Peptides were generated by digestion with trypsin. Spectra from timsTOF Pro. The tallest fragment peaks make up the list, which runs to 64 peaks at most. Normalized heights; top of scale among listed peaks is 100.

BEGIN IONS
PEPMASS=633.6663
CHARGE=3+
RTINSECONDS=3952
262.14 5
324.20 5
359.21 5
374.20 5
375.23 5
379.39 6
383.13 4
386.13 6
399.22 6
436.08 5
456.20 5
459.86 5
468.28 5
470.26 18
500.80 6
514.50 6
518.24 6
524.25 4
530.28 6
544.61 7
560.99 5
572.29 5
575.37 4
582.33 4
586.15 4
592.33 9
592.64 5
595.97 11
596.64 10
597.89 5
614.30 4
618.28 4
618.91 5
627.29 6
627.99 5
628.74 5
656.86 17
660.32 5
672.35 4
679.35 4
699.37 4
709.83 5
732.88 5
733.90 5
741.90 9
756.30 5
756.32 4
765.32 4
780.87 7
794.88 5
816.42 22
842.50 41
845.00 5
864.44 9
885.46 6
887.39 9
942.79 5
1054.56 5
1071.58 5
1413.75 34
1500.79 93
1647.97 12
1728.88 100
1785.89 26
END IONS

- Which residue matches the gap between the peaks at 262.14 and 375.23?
  The interval measures 113.09 and matches leucine or isoleucine (L/I), residue mass 113.08.

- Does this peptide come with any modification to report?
  No, there is none to report.

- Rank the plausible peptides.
  LGPMSTELNNPLKEIDK
Match probability: 99%
Alternatives: n/a

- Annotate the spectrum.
  y2: 262.14
y3: 375.23
y8-NH3(2+): 470.26
y14(3+): 544.61
y10(2+): 592.33
y16(3+): 595.97
prec-NH3(3+): 627.99
y11(2+): 656.86
y13-H2O(2+): 741.90
y14(2+): 816.42
y7: 842.50
y12: 1413.75
y13: 1500.79
y15: 1728.88
y16: 1785.89